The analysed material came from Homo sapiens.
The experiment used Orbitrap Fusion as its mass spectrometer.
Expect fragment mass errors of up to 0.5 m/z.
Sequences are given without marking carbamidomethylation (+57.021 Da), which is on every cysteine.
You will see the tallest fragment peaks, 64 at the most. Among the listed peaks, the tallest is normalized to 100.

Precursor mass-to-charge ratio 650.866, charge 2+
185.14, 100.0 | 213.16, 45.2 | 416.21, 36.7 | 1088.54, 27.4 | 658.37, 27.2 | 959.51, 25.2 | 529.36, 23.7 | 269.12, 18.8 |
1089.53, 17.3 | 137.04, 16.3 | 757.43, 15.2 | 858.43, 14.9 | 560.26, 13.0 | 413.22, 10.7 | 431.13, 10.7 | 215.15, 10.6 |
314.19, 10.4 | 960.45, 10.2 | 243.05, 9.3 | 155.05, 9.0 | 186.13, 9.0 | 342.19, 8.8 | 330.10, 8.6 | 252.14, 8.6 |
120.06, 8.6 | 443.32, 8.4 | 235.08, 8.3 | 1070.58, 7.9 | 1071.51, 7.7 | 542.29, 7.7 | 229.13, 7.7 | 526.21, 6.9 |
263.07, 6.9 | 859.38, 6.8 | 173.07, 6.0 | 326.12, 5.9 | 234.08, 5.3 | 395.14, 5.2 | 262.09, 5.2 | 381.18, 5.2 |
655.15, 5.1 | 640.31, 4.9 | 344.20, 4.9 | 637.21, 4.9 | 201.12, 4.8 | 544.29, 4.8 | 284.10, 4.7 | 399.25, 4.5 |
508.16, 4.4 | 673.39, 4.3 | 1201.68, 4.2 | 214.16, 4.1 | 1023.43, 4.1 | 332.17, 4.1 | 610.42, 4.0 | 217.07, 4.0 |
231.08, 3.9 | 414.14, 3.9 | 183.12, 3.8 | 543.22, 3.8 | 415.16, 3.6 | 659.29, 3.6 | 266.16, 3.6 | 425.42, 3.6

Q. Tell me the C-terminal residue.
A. Residue: lysine (K).

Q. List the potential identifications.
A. VLETTVEIFNK(+8) - very strong, 99%

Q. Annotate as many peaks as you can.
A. a2 = 185.14, b2 = 213.16, y3 = 416.21, y9 = 1088.54, y5 = 658.37, y8 = 959.51, y4 = 529.36, y2 = 269.12, y9 isotope = 1089.53, y1-H2O = 137.04, y6 = 757.43, y7 = 858.43, a3 = 314.19, y8 isotope = 960.45, y1 = 155.05, b3 = 342.19, y2-NH3 = 252.14, F immonium = 120.06, b4 = 443.32, y9-H2O = 1070.58, b5-H2O = 526.21, y7 isotope = 859.38, y5-H2O = 640.31, b5 = 544.29, y3-NH3 = 399.25, y10 = 1201.68, y5 isotope = 659.29

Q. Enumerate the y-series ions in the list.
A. y1, y2, y3, y4, y5, y6, y7, y8, y9 and y10.